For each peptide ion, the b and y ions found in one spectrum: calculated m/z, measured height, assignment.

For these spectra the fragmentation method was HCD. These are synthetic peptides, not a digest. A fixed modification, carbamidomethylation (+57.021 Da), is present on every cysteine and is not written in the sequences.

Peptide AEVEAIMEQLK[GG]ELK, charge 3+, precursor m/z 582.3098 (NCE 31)
[147.113, 26] y1; [201.087, 100] b2; [260.197, 14] y2; [300.155, 56] b3; [389.239, 11] y3
[429.198, 8] b4; [500.235, 8] b5; [566.805, 16] y8 2+; [613.319, 11] b6; [623.347, 12] y9 2+
[631.377, 30] y4; [658.866, 17] y10 2+; [723.387, 16] y11 2+; [744.461, 24] y5; [772.921, 17] y12 2+
[872.520, 23] y6; [1001.563, 37] y7; [1132.603, 48] y8; [1245.687, 9] y9; [1316.724, 6] y10

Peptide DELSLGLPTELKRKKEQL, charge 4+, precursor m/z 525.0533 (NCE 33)
[132.102, 12] y1; [245.077, 55] b2; [259.153, 2] y4 2+; [260.160, 3] y2; [358.161, 8] b3
[389.203, 1] y3; [445.193, 5] b4; [457.277, 54] y11 3+; [465.298, 1] y7 2+; [494.972, 2] y12 3+
[517.298, 2] y4; [521.840, 4] y8 2+; [551.673, 1] y14 3+; [586.362, 5] y9 2+; [615.298, 7] b6
[636.885, 16] y10 2+; [685.412, 100] y11 2+; [741.954, 4] y12 2+; [770.464, 31] y13 2+; [801.494, 2] y6
[827.007, 8] y14 2+; [870.523, 8] y15 2+; [929.589, 1] y7; [1042.673, 1] y8

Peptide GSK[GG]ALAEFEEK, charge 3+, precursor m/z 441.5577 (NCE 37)
[145.061, 9] b2; [147.113, 58] y1; [229.622, 1] b4 2+; [276.155, 97] y2; [276.637, 3] y4 2+
[286.164, 1] b5 2+; [405.198, 48] y3; [458.236, 49] b4; [552.266, 100] y4; [571.320, 14] b5
[642.357, 6] b6; [681.309, 46] y5; [752.346, 59] y6; [771.400, 2] b7; [865.430, 7] y7
[936.467, 6] y8

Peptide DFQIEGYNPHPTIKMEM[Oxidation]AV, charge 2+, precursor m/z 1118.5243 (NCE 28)
[263.103, 22] b2; [336.159, 9] y3; [391.161, 100] b3; [504.245, 35] b4; [633.288, 17] b5
[690.309, 17] b6; [724.337, 26] y6; [802.384, 17] y14 2+; [837.421, 9] y7; [853.373, 17] b7
[866.905, 17] y15 2+; [886.427, 9] b15 2+; [923.447, 9] y16 2+; [950.949, 13] b16 2+; [967.416, 13] b8
[987.477, 13] y17 2+; [1024.466, 13] b17 2+; [1035.521, 61] y9; [1059.985, 26] b18 2+; [1061.011, 26] y18 2+
[1172.580, 9] y10; [1201.527, 35] b10; [1269.633, 35] y11; [1383.676, 13] y12

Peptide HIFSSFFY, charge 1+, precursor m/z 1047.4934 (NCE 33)
[251.150, 100] b2; [329.150, 9] y2; [398.219, 30] b3; [485.251, 14] b4; [572.283, 14] b5
[719.351, 17] b6; [866.420, 15] b7

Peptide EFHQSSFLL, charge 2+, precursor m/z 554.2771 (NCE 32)
[132.102, 100] y1; [245.186, 44] y2; [414.177, 45] b3; [432.188, 5] b7 2+; [542.236, 43] b4
[629.268, 36] b5; [716.300, 54] b6; [863.368, 85] b7; [976.452, 26] b8

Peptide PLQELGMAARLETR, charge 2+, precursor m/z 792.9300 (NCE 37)
[175.119, 63] y1; [211.144, 25] b2; [276.167, 100] y2; [339.203, 43] b3; [468.245, 32] b4
[518.293, 6] y4; [559.311, 25] y10 2+; [581.329, 5] b5; [687.862, 24] y12 2+; [744.404, 9] y13 2+
[1004.531, 16] y9; [1067.567, 6] b10; [1117.615, 9] y10; [1309.693, 40] b12; [1410.741, 5] b13

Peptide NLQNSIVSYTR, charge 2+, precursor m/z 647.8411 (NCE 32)
[175.119, 12] y1; [228.134, 33] b2; [276.167, 10] y2; [356.193, 22] b3; [439.230, 12] y3
[470.236, 3] b4; [526.262, 64] y4; [534.278, 1] y9 2+; [557.268, 4] b5; [625.330, 80] y5
[738.414, 32] y6; [825.446, 50] y7; [939.489, 100] y8; [1067.548, 63] y9

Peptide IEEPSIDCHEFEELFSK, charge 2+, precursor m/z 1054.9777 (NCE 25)
[147.113, 2] y1; [234.145, 13] y2; [243.134, 13] b2; [372.177, 9] b3; [381.213, 14] y3
[494.297, 8] y4; [556.261, 2] b5; [623.340, 6] y5; [669.345, 4] b6; [679.290, 1] b11 2+
[752.383, 3] y6; [777.351, 2] y12 2+; [784.372, 4] b7; [808.333, 3] b13 2+; [820.867, 3] y13 2+
[864.875, 2] b14 2+; [869.393, 100] y14 2+; [899.451, 4] y7; [933.914, 23] y15 2+; [938.409, 1] b15 2+
[944.403, 1] b8; [981.925, 2] b16 2+; [998.436, 8] y16 2+; [1028.494, 5] y8; [1081.462, 3] b9
[1165.552, 5] y9; [1210.505, 4] b10; [1325.583, 9] y10; [1357.573, 3] b11; [1440.610, 14] y11
[1486.615, 3] b12; [1553.694, 3] y12; [1615.658, 5] b13; [1640.726, 3] y13; [1728.742, 5] b14
[1737.779, 6] y14; [1866.821, 1] y15; [1875.811, 4] b15